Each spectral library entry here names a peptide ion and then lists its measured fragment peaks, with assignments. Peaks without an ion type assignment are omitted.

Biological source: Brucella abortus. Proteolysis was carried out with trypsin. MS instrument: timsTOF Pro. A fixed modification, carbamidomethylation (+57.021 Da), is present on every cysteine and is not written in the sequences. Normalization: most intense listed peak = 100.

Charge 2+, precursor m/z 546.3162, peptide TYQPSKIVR
[
350.226 (14%) y6 2+
393.179 (8%) b3
405.749 (14%) y7-NH3 2+
602.399 (6%) y5
699.453 (100%) y6
810.477 (7%) y7-NH3
818.457 (6%) b7
827.511 (2%) y7
917.499 (6%) b8
]
Confidence in the match: almost certain, 99%

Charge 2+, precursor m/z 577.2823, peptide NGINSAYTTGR
[
257.158 (2%) a3
268.129 (2%) b3-NH3
285.154 (25%) b3
299.155 (2%) y5 2+
333.188 (8%) y3
369.181 (3%) y7-H2O 2+
369.678 (3%) y7-NH3 2+
381.194 (3%) b4-H2O
382.171 (2%) b4-NH3
399.199 (4%) b4
434.235 (16%) y4
483.246 (5%) y9-NH3 2+
486.233 (2%) b5
539.261 (3%) b6-H2O
568.284 (3%) prec-H2O 2+
568.780 (14%) prec-NH3 2+
597.301 (31%) y5
668.336 (36%) y6
738.356 (2%) y7-NH3
755.372 (32%) y7
851.393 (17%) y8-H2O
869.412 (100%) y8
982.486 (4%) y9
]
Confidence in the match: almost certain, 99%

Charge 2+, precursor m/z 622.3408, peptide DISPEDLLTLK
[
201.126 (4%) a2
229.117 (4%) b2
314.136 (6%) int SPE
316.152 (6%) b3
471.241 (5%) int EDLL
568.294 (11%) int PEDLL
587.409 (3%) y5
613.836 (6%) prec-NH3 2+
684.431 (3%) y6-H2O
702.437 (4%) y6
813.481 (3%) y7-H2O
831.484 (11%) y7
928.533 (100%) y8
997.549 (3%) y9-H2O
1015.567 (79%) y9
]
Confidence in the match: almost certain, 99%